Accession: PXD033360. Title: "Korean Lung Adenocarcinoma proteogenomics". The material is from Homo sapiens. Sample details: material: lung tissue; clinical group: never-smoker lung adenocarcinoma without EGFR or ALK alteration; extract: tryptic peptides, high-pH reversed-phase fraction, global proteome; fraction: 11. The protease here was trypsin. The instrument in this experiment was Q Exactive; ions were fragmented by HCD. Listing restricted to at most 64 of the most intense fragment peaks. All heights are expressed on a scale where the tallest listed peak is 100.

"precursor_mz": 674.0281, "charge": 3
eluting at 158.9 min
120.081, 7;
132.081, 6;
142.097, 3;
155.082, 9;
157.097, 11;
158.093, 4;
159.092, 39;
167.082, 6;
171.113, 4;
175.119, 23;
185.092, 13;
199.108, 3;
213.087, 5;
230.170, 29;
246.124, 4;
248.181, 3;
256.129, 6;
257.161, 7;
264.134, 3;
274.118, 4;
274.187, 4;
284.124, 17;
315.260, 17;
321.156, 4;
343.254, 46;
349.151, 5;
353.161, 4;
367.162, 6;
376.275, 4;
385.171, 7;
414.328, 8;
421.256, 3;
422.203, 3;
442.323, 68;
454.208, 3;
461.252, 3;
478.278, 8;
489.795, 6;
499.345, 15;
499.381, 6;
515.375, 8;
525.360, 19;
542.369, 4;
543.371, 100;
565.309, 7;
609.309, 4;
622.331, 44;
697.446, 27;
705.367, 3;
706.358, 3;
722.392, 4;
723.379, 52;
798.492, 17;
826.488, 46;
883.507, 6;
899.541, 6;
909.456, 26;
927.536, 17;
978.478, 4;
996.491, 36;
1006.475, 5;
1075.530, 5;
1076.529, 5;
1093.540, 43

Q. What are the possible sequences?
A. (+229.16)-LVTPGETPSWTGSGFVR [confident, 99%]

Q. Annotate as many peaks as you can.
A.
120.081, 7 imm(F);
132.081, 6 unknown;
142.097, 3 unknown;
155.082, 9 PG internal;
157.097, 11 PS-CO internal;
158.093, 4 y1-NH3;
159.092, 39 imm(W);
167.082, 6 PS-H2O internal;
171.113, 4 TP-CO internal;
175.119, 23 y1;
185.092, 13 PS internal;
199.108, 3 TP internal;
213.087, 5 unknown;
230.170, 29 whole tag;
246.124, 4 SW-CO internal;
248.181, 3 unknown;
256.129, 6 TPG internal;
257.161, 7 y2-NH3;
264.134, 3 unknown;
274.118, 4 SW internal;
274.187, 4 y2;
284.124, 17 PGE internal;
315.260, 17 a1;
321.156, 4 unknown;
343.254, 46 b1;
349.151, 5 GSGF internal;
353.161, 4 unknown;
367.162, 6 unknown;
376.275, 4 unknown;
385.171, 7 TPGE internal;
414.328, 8 a2;
421.256, 3 y3;
422.203, 3 unknown;
442.323, 68 b2;
454.208, 3 unknown;
461.252, 3 y4-NH3;
478.278, 8 y4;
489.795, 6 unknown;
499.345, 15 unknown;
499.381, 6 unknown;
515.375, 8 a3;
525.360, 19 b3-H2O;
542.369, 4 unknown;
543.371, 100 b3;
565.309, 7 y5;
609.309, 4 unknown;
622.331, 44 y6;
697.446, 27 b5;
705.367, 3 y7-H2O;
706.358, 3 y7-NH3;
722.392, 4 unknown;
723.379, 52 y7;
798.492, 17 a6;
826.488, 46 b6;
883.507, 6 unknown;
899.541, 6 a7;
909.456, 26 y8;
927.536, 17 b7;
978.478, 4 y9-H2O;
996.491, 36 y9;
1006.475, 5 unknown;
1075.530, 5 y10-H2O;
1076.529, 5 y10-H2O M+1;
1093.540, 43 y10

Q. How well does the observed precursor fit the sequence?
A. The error is -0.2 ppm relative to the theoretical m/z of 674.0282.

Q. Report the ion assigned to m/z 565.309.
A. m/z 565.309 is y5: the last 5 residues (SGFVR), charge 1+.

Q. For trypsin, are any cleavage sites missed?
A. No.

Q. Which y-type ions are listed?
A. y1, y2, y3, y4, y5, y6, y7, y8, y9 and y10.